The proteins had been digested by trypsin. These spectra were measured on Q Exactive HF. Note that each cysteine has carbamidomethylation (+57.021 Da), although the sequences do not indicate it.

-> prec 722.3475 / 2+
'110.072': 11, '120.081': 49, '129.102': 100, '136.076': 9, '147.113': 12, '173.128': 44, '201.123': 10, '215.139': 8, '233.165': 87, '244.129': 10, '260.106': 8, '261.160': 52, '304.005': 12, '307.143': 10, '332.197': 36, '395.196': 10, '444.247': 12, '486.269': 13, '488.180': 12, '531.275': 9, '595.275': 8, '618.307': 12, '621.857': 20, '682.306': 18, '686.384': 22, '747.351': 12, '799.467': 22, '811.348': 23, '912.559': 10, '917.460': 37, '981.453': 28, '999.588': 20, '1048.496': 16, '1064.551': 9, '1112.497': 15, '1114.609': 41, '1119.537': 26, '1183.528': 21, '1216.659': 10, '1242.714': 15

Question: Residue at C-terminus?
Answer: K, lysine.

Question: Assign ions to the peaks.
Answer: immonium F 120.081 | y1-H2O 129.102 | y1 147.113 | a2 233.165 | internal AMG 260.106 | b2 261.160 | b3 332.197 | y3 395.196 | y5-CH4SO 531.275 | y5 595.275 | y6-CH4SO 618.307 | y6 682.306 | y7-CH4SO 747.351 | y7 811.348 | y9-CH4SO 917.460 | y9 981.453 | y10-CH4SO 1048.496 | y10 1112.497 | y11-CH4SO 1119.537 | y11 1183.528

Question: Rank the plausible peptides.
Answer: {"FIAMGIESAEM(+15.99)TK": 0.99}

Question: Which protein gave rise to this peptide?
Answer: UDP-glucose 6-dehydrogenase (HCBAA847_1968, A0AAI8MPB0), residues 285 to 297 (other genes whose proteins hold it: 1).

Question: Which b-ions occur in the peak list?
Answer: b2 and b3.

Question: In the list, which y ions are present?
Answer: y1, y3, y5, y6, y7, y9, y10 and y11.

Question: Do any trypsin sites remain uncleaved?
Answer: Missed sites: 0.